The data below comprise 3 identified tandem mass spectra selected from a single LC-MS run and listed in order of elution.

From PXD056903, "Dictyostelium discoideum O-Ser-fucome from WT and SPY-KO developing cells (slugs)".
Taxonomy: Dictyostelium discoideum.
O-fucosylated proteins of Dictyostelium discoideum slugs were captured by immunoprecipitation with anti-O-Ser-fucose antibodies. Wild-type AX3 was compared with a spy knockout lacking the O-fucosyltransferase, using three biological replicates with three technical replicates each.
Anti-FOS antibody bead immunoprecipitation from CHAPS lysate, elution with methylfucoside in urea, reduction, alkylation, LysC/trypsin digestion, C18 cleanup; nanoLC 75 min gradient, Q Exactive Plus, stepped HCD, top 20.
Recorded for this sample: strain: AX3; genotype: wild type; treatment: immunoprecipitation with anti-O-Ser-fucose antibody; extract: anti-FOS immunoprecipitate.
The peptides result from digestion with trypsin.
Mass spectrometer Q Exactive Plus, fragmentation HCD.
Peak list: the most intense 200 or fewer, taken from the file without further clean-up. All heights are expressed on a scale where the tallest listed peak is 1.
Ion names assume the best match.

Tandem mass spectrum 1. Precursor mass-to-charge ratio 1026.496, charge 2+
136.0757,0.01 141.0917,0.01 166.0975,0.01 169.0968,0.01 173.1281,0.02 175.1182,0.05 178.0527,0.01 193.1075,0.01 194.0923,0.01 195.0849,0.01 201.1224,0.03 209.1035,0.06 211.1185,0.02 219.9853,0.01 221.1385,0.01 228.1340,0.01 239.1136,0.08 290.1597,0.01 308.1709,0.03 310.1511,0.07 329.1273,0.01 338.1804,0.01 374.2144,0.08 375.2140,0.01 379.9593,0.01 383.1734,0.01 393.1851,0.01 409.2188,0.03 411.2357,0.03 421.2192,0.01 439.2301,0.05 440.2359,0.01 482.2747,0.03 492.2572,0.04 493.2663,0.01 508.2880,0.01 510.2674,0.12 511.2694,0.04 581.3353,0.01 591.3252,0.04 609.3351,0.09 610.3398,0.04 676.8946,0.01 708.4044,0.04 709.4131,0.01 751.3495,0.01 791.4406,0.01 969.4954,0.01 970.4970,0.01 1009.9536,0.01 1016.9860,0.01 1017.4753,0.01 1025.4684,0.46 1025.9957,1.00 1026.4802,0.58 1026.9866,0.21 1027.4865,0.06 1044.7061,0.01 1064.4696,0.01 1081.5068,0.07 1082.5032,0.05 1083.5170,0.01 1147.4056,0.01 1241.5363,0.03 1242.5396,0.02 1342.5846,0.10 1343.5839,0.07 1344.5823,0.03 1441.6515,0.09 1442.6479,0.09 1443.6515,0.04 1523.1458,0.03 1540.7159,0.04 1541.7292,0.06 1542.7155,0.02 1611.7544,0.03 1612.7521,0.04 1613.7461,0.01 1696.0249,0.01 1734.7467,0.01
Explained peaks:
- y1, 175.12
- y3, 374.21
- y9, 1081.51
- y10, 1241.54
- y11, 1342.58
- y12, 1441.65
- y13, 1540.72
- y14, 1611.75
- b2, 201.12
- b4, 439.23
- b5, 510.27
- b6, 609.34
- b7, 708.40
- y9-NH3, 1064.47
- b4-H2O, 421.22
- b5-H2O, 492.26
- b6-H2O, 591.33
- b8-H2O, 791.44
- a2, 173.13
- a4, 411.24
- a5, 482.27
- prec-NH3++, 1016.99
- int. PA, 169.10
- int. HA, 209.10
- int. TH-CO, 211.12
- int. TH, 239.11
- int. HAV, 308.17
- int. THA, 310.15
- int. C[Carbamidomethyl]PA, 329.13
- int. VTH, 338.18
- int. VTHA, 409.22
- imm(Y), 136.08
- y3 13C, 375.21
- b4 13C, 440.24
- b5 13C, 511.27
- b6 13C, 610.34
- b7 13C, 709.41
- y9 13C, 1082.50
- y10 13C, 1242.54
- y11 13C, 1343.58
- y11 13C2, 1344.58
- y12 13C, 1442.65
- y12 13C2, 1443.65
- y13 13C, 1541.73
- y14 13C, 1612.75
- y14 13C2, 1613.75
Likeliest peptide: TVTHAVVTC[Carbamidomethyl]PAYFNDAQR at M+2 (confidence 99%)

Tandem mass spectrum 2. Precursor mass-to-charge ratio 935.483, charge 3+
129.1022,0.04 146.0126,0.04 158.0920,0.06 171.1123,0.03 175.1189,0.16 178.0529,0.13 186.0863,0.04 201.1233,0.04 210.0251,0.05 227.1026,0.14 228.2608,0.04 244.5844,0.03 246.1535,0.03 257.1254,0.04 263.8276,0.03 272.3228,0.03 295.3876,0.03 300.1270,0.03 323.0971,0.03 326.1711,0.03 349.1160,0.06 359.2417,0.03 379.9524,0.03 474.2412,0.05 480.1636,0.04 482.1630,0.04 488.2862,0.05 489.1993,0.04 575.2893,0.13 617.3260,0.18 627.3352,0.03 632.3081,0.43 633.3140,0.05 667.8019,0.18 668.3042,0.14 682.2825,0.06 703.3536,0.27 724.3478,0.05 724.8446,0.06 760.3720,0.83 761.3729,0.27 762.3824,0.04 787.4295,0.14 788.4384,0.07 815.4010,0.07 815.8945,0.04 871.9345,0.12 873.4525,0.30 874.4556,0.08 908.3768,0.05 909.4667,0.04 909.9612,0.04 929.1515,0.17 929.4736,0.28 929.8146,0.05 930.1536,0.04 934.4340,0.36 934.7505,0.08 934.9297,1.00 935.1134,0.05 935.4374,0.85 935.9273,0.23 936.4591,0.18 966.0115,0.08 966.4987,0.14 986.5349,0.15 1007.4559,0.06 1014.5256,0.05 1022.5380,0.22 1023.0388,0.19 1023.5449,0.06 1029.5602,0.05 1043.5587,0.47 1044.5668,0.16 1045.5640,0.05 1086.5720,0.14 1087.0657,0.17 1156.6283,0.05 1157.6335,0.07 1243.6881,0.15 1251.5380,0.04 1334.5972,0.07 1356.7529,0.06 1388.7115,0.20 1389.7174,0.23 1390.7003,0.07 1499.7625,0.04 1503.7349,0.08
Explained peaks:
- y1, 175.12
- y2, 246.15
- y4, 474.24
- y5, 575.29
- y6, 632.31
- y7, 703.35
- y8, 760.37
- y9, 873.45
- y10, 986.53
- y11, 1043.56
- y12, 1156.63
- y13, 1243.69
- y14, 1356.75
- b2, 201.12
- b6, 682.28
- b8, 908.38
- b9, 1007.46
- b13, 1334.60
- b13++, 667.80
- b14++, 724.35
- b18++, 909.47
- b19++, 966.01
- b20++, 1022.54
- b22++, 1086.57
- y1-NH3, 158.09
- b16-H2O++, 815.40
- b17-H2O++, 871.93
- prec-H2O+++, 929.15
- prec-NH3+++, 929.47
- int. VA, 171.11
- int. QG, 186.09
- int. PE, 227.10
- int. AQG, 257.13
- int. PEV, 326.17
- int. HDND, 482.16
- y6 13C, 633.31
- b13++ 13C, 668.30
- b14++ 13C, 724.84
- y8 13C, 761.37
- y8 13C2, 762.38
- y9 13C, 874.46
- b18++ 13C, 909.96
- prec-NH3+++ 13C, 929.81
- prec-NH3+++ 13C2, 930.15
- b20++ 13C, 1023.04
- b20++ 13C2, 1023.54
- y11 13C, 1044.57
- y11 13C2, 1045.56
- b22++ 13C, 1087.07
- y12 13C, 1157.63
Likeliest peptide: LSHDNDPEVAQGAILSLGLIGAGTNNAR at M+1 (confidence 99%)

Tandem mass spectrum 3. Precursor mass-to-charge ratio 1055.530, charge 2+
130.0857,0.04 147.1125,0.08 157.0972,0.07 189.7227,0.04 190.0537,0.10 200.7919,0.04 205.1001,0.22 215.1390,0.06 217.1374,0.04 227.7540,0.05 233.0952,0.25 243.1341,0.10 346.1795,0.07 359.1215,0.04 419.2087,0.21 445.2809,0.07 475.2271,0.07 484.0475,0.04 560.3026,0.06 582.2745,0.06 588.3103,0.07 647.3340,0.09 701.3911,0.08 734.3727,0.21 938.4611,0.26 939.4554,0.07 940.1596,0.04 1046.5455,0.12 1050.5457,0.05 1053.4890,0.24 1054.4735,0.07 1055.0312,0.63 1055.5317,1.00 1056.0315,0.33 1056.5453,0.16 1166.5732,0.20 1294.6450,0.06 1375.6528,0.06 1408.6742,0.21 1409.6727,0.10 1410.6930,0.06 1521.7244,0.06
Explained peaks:
- y1, 147.11
- y4, 445.28
- y5, 560.30
- y6, 647.33
- y7, 734.37
- y9, 938.46
- y10, 1053.49
- y11, 1166.57
- y12, 1294.65
- y13, 1408.67
- y14, 1521.72
- b2, 233.10
- b3, 346.18
- b4, 475.23
- b5, 588.31
- b6, 701.39
- y1-NH3, 130.09
- a2, 205.10
- prec++, 1055.03
- int. LE-CO, 215.14
- int. LE, 243.13
- prec++ 13C, 1055.53
- prec++ 13C2, 1056.03
- y13 13C, 1409.67
Likeliest peptide: TMLELLNQLDGFSSDANIK at M+1 (confidence 99%)